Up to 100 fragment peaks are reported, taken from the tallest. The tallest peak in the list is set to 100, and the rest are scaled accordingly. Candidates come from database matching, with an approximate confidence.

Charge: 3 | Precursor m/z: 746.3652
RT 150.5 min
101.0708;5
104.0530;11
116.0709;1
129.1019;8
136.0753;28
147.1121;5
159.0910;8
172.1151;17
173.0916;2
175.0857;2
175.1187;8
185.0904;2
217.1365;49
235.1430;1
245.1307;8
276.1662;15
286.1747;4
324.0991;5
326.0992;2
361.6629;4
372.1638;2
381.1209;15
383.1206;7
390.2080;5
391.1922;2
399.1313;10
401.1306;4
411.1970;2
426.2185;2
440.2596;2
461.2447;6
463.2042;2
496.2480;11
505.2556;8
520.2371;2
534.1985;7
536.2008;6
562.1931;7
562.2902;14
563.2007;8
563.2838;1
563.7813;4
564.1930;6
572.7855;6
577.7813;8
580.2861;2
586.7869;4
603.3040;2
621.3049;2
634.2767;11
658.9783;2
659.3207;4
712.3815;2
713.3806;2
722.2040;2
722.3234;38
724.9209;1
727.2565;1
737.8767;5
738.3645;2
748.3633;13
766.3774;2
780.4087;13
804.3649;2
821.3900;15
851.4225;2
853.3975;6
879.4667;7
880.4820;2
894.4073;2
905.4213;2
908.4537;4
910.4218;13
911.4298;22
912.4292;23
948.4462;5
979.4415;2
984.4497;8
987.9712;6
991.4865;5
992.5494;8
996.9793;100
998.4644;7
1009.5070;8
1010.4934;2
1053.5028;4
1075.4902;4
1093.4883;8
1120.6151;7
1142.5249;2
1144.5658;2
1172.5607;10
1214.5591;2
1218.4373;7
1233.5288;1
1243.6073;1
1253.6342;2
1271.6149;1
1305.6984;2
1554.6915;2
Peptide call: MLPSVRPQDAGTYVC(+57.02)TATNR [confident]
Formula: C93H153N29O31S2
Theoretical neutral mass: 2236.0729 Da
Precursor error: +0.4 ppm
Share of listed intensity explained: 44%
Bonds covered: 11 of 19
From protein: Basement membrane-specific heparan sulfate proteoglycan core protein (HSPG2, P98160)
Order not fixed by the main ion series: S4-A10, G11-T12, T18-N19
Identified fragments:
101.0708  Q immonium
104.0530  M immonium
136.0753  Y immonium
173.0916  int TA
175.1187  y1
185.0904  int PS
217.1365  a2
245.1307  b2
361.6629  y6²⁺
390.2080  y3
411.1970  y7²⁺
440.2596  int PSVR
461.2447  y4
562.2902  y5
722.3234  y6
804.3649  y7-NH3
821.3900  y7
948.4462  y17²⁺
984.4497  y8
987.9712  y18-H2O²⁺
996.9793  y18²⁺
1053.5028  y19²⁺
1142.5249  y10
1253.6342  b12

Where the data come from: Organism: Homo sapiens. Fragmentation = HCD.